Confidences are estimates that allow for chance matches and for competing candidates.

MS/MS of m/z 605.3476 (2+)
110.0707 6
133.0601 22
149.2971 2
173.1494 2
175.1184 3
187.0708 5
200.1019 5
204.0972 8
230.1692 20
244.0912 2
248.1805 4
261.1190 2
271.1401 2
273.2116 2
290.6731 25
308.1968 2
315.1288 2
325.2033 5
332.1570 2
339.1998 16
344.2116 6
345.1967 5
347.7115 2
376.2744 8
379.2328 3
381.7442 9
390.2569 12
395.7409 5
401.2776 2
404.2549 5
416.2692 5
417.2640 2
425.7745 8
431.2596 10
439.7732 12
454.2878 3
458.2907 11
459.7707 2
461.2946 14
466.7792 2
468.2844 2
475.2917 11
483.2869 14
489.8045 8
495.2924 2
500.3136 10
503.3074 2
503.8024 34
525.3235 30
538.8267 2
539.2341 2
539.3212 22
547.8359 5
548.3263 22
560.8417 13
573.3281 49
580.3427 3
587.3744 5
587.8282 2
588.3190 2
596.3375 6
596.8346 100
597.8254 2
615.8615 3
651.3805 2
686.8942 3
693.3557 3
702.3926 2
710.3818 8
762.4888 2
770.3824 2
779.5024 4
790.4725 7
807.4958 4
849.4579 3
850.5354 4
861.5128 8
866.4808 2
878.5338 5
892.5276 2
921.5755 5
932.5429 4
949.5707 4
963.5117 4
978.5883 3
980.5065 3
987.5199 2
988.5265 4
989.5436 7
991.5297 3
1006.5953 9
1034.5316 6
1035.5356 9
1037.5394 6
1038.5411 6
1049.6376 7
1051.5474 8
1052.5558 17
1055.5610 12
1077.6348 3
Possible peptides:
#1 (+229.16)-NRPPLAAGAN: 99%
Calculated monoisotopic mass: 1208.6829 Da; Intensity explained: 49%; Bond coverage: 7 of 9; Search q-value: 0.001; Protein: Lamina-associated polypeptide 2, isoforms alpha/zeta (Tmpo, Q61033); Observed mass: 1208.681 Da; Peptide ends: one end was not made by the enzyme
Marked peaks: 133.06 y1; 187.07 y2-NH3; 200.10 int(AAG); 204.10 y2; 230.17 whole tag; 244.09 y3-NH3; 261.12 y3; 271.14 int(AAGA); 308.20 int(PPL); 315.13 y4-NH3; 332.16 y4; 344.21 b1; 379.23 int(PPLA); 395.74 b5-NH3^2; 404.25 b5^2; 431.26 b6-NH3^2; 439.77 b6^2; 466.78 b7-NH3^2; 475.29 b7^2; 483.29 b2-NH3; 495.29 b8-NH3^2; 500.31 b2; 503.80 b8^2; 539.32 b9^2; 580.34 b3-NH3; 596.34 prec-H2O^2; 596.83 prec-NH3^2; 693.36 y8-NH3; 710.38 y8; 779.50 a5; 790.47 b5-NH3; 807.50 b5; 849.46 y9-NH3; 861.51 b6-NH3; 866.48 y9; 878.53 b6; 921.58 a7; 932.54 b7-NH3; 949.57 b7; 1006.60 b8; 1049.64 a9; 1077.63 b9

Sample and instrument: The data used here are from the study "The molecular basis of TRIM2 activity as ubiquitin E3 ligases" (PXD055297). Species listed for the study: Homo sapiens and Mus musculus. The sample: method: TMT isobaric labelling, high pH reversed-phase fractionation, nanoLC-MS/MS DDA; fraction: fraction 7. The sample was digested using trypsin. Acquired with HCD fragmentation.